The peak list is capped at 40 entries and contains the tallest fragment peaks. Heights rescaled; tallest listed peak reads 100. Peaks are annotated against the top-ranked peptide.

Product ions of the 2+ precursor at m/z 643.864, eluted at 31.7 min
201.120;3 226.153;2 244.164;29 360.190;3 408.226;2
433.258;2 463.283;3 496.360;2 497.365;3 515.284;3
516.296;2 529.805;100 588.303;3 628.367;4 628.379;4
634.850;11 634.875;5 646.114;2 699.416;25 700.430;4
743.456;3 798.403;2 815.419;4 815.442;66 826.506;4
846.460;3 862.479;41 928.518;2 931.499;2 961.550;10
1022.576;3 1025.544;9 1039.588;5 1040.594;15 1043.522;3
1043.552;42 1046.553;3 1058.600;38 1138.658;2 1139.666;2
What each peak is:
244.164 → y2
628.379 → y5
699.416 → y6
862.479 → y7
961.550 → y8
1058.600 → y9
529.805 → y9++
588.303 → b5
928.518 → b8
1043.552 → b9
226.153 → y2-H2O
1040.594 → y9-H2O
1139.666 → y10-H2O
1025.544 → b9-H2O
201.120 → a2
634.850 → precursor-H2O++
360.190 → internal-PVY
Best hit: EVPVYAIRDPK
Confidence: near certain, 98%
Mods: none
Chemical formula: C59H95N15O17
Theoretical neutral mass: 1285.7030 Da
Share of listed intensity explained: 72%
From protein: glyceraldehyde-3-phosphate dehydrogenase (NAD(P)(+)) (phosphorylating) (NEF87_004364, A0ABY6HZS9)
Organism: Candidatus Lokiarchaeum

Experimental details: The analysed material came from Candidatus Lokiarchaeum ossiferum. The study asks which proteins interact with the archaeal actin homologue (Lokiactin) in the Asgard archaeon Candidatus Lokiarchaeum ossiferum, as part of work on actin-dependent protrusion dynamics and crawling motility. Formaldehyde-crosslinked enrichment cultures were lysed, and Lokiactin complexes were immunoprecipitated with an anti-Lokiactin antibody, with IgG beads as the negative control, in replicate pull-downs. Experimental condition: material: formaldehyde-crosslinked cell lysate; treatment: anti-Lokiactin antibody pull-down; extract: immunoprecipitation, on-bead digest. Proteolysis was carried out with trypsin. What were the spectra measured on? timsTOF HT.